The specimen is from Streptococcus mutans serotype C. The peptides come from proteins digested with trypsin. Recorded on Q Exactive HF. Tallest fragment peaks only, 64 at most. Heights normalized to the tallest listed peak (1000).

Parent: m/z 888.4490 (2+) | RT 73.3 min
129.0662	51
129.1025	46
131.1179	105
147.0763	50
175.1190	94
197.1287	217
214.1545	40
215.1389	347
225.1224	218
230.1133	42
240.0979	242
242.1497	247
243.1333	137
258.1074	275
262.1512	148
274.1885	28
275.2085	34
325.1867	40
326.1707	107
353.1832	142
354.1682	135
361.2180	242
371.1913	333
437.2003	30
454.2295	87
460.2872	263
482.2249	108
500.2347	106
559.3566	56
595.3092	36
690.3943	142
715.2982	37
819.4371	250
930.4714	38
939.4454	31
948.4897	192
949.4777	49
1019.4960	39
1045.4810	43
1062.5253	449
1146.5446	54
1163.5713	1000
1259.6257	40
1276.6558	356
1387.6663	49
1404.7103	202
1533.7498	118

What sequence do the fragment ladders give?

The neutral mass of the precursor (m/z 888.4490, 2+) is 1774.883 Da.

y ions: C-terminus first, starting mass water plus a proton (19.018):
y1 175.1190: +156.1012 = R
y2 262.1512: +87.0322 = S
y3 361.2180: +99.0668 = V
y4 460.2872: +99.0692 = V
y5 559.3566: +99.0694 = V
y6 690.3943: +131.0377 = M
y7 819.4371: +129.0428 = E
y8 948.4897: +129.0526 = E
y9 1062.5253: +114.0356 = N
y10 1163.5713: +101.0460 = T
y11 1276.6558: +113.0845 = L/I
y12 1404.7103: +128.0545 = Q
y13 1533.7498: +129.0395 = E
Taking the last y ion from MH+ leaves 242.14 = a gap consistent with E + L/I, or K + N

b series, N-terminal residue first, counted from a proton (1.007):
b2 243.1333: +242.1260 = a gap consistent with E + L/I, or K + N
b4 500.2347: +257.1014 = a gap consistent with A + W, or C(+57.02) + P, or E + Q

Putting the steps together: <gap 242.1260>EQLTNEEMVVVSR. This is not a full sequence. Leu and Ile weigh the same, so both are written L.

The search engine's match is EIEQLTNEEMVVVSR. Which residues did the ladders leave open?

EI weighs 242.127, for the gap of 242.1260.
Peptide mass: 1774.877 Da (calculated).

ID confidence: 0.99
Explained peaks:
y1	175.1190
int. QL-CO	214.1545
a2	215.1389
b2-H2O	225.1224
int. EQ-CO	230.1133
int. EQ-H2O	240.0979
int. QL	242.1497
b2	243.1333
int. EQ	258.1074
y2	262.1512
int. IEQ-H2O	353.1832
b3-H2O	354.1682
y3	361.2180
int. IEQ	371.1913
y4	460.2872
b4-H2O	482.2249
b4	500.2347
y5	559.3566
b5-H2O	595.3092
y6	690.3943
y7	819.4371
y8-H2O	930.4714
b8-H2O	939.4454
y8	948.4897
y9	1062.5253
y10-NH3	1146.5446
y10	1163.5713
y11-NH3	1259.6257
y11	1276.6558
y12	1404.7103
y13	1533.7498